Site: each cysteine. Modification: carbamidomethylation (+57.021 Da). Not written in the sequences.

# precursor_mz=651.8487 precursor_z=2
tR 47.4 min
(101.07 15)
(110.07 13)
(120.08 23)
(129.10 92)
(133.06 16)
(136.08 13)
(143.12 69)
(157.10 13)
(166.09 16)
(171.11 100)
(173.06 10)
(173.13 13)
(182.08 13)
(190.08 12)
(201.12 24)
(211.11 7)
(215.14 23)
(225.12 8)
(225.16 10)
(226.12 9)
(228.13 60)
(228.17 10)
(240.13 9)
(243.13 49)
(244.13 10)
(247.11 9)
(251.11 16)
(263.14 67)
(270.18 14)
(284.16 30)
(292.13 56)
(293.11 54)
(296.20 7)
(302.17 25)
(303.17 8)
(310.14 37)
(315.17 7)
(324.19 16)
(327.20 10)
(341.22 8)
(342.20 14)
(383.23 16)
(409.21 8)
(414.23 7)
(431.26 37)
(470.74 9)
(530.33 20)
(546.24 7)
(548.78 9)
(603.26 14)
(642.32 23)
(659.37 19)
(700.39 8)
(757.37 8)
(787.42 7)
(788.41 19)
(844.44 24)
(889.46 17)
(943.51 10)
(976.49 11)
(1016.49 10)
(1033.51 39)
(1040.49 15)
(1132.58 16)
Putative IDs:
1. AVVGSTEEVKIGN, probability 99%
PTMs: none; Calculated monoisotopic mass: 1301.6827 Da; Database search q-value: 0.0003; From protein: Septin-11 (SEPTIN11, Q9NVA2); Protein positions: 235-247; Species: Homo sapiens; Neutral mass: 1301.683 Da; Cleavage: one end was not made by the enzyme; Stretches of unproven order: A1-V2
Matched peaks:
y1	133.06
y2	190.08
y3	303.17
y4	431.26
y5	530.33
y6	659.37
y7	788.41
y8	889.46
y9	976.49
y10	1033.51
y11	1132.58
b2	171.11
b3	270.18
b4	327.20
b5	414.23
y2-NH3	173.06
y10-NH3	1016.49
a2	143.12
int(VGS-H2O)	226.12
int(VGS)	244.13

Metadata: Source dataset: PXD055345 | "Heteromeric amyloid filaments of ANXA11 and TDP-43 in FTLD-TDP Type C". The sample material stems from Homo sapiens. The sample: material: prefrontal cortex, sarkosyl-insoluble filament extract; clinical group: FTLD-TDP type C; extract: sarkosyl-insoluble, chymotrypsin digest; fraction: 1. The digest was prepared with chymotrypsin. Peptides were fragmented with HCD and the spectra were recorded on Q Exactive Plus.